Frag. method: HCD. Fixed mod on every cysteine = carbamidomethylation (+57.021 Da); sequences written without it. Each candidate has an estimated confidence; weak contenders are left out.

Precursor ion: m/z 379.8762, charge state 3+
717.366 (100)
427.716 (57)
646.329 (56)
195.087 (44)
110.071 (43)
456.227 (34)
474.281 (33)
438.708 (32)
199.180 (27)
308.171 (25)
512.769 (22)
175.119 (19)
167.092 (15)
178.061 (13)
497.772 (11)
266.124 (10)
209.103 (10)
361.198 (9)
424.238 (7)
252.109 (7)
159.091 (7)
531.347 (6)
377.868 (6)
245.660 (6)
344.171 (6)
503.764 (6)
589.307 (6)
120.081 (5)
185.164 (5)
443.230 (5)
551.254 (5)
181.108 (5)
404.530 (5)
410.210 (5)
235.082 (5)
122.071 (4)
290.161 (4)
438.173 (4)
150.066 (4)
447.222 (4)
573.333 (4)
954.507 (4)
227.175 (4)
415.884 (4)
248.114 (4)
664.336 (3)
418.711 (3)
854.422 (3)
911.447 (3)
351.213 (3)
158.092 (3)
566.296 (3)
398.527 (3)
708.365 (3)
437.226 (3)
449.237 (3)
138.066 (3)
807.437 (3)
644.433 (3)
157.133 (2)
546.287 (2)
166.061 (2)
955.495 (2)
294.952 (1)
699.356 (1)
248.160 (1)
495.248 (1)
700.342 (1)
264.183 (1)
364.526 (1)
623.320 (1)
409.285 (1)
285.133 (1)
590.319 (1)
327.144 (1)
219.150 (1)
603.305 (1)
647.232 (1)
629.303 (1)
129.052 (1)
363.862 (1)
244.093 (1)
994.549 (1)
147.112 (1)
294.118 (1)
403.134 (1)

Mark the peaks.
- 175.119: y1
- 361.198: y2
- 474.281: y3
- 589.307: y4
- 646.329: y5
- 717.366: y6
- 854.422: y7
- 427.716: y7(2+)
- 911.447: y8
- 456.227: y8(2+)
- 512.769: y9(2+)
- 227.175: b2
- 664.336: b7
- 158.092: y1-NH3
- 344.171: y2-NH3
- 629.303: y5-NH3
- 699.356: y6-H2O
- 700.342: y6-NH3
- 418.711: y7-H2O(2+)
- 447.222: y8-H2O(2+)
- 503.764: y9-H2O(2+)
- 199.180: a2
- 167.092: int GH-CO
- 181.108: int HA-CO
- 195.087: int GH
- 209.103: int HA
- 244.093: int AGD
- 266.124: int GHA
- 308.171: int LGH
- 110.071: imm(H)
- 159.091: imm(W)

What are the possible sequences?
LLGHAGDLWR
Confidence: 0.99